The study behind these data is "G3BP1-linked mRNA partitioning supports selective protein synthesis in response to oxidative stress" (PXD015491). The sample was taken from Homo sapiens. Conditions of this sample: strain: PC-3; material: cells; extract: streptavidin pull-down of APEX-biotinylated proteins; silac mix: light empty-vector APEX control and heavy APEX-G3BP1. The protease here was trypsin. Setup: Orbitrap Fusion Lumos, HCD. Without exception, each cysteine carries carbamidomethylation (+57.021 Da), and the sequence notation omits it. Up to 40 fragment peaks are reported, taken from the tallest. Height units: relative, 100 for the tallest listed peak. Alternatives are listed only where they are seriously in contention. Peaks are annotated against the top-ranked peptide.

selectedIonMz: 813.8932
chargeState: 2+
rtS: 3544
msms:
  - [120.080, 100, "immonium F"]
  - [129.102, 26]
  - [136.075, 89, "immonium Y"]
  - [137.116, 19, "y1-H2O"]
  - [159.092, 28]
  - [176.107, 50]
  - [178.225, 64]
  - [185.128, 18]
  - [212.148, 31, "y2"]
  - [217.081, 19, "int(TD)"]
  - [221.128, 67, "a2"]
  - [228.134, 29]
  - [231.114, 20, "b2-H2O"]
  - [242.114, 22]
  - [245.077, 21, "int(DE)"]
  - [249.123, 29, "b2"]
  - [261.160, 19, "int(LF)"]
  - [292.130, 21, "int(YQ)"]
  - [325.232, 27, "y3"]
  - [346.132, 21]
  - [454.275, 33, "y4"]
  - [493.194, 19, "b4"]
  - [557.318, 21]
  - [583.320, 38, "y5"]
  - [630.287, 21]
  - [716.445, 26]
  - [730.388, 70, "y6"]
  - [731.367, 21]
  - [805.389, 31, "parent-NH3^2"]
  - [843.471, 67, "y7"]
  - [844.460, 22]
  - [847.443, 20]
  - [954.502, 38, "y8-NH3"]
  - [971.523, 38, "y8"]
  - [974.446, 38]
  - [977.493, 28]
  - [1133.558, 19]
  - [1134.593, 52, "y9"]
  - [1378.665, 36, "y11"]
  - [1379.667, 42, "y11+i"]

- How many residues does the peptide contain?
  13 residues in total.

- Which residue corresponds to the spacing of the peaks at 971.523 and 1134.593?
  A residue mass of 163.063, that of tyrosine (Y), matches the observed gap of 163.070.

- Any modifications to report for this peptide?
  Yes. To report: a heavy SILAC label on K13.

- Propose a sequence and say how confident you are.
  #1 FTDEYQLFEELGK(+8.01), near certain, 99%

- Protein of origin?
  Calcium/calmodulin-dependent protein kinase type II subunit delta (CAMK2D, Q13557), residues 10 to 22.

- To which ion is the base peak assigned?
  At m/z 120.080 the ion is immonium F, which denotes the immonium ion of phenylalanine.

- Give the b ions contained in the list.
  b2 and b4.

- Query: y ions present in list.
  y2, y3, y4, y5, y6, y7, y8, y9 and y11.